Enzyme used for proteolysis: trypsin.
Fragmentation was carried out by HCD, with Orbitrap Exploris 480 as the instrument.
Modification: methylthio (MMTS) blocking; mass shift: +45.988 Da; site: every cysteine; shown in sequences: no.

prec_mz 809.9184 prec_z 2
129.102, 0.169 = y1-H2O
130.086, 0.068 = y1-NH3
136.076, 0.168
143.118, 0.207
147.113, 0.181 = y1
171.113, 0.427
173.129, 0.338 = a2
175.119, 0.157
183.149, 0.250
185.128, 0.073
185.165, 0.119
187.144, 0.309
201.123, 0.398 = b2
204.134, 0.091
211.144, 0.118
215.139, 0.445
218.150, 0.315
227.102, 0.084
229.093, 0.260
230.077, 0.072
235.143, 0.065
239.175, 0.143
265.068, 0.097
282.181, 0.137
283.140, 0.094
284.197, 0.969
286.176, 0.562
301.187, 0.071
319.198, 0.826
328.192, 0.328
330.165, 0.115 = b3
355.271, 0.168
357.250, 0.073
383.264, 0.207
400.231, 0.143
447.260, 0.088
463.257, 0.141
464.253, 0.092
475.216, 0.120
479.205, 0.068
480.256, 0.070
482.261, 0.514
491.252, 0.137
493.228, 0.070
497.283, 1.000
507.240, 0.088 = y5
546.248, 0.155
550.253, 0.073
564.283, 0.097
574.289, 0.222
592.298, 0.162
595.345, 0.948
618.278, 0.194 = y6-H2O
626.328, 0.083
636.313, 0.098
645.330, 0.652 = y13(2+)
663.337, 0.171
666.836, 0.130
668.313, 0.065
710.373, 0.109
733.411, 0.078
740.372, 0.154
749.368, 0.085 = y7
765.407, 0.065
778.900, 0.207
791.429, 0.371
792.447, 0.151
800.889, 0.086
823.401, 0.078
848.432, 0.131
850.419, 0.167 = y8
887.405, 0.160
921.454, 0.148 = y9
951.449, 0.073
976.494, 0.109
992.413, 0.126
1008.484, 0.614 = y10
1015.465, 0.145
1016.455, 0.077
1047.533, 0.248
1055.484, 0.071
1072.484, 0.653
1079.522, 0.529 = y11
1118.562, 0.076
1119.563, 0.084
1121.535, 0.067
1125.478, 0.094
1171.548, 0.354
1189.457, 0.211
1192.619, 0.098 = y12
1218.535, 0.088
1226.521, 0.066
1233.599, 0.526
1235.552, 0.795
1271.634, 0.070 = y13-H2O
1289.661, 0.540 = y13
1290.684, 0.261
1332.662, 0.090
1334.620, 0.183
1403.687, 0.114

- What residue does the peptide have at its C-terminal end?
  The residue is lysine (K).

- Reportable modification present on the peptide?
  No, none.

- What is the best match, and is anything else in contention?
  SLEPIASATLESGSEK
Posterior probability: 0.99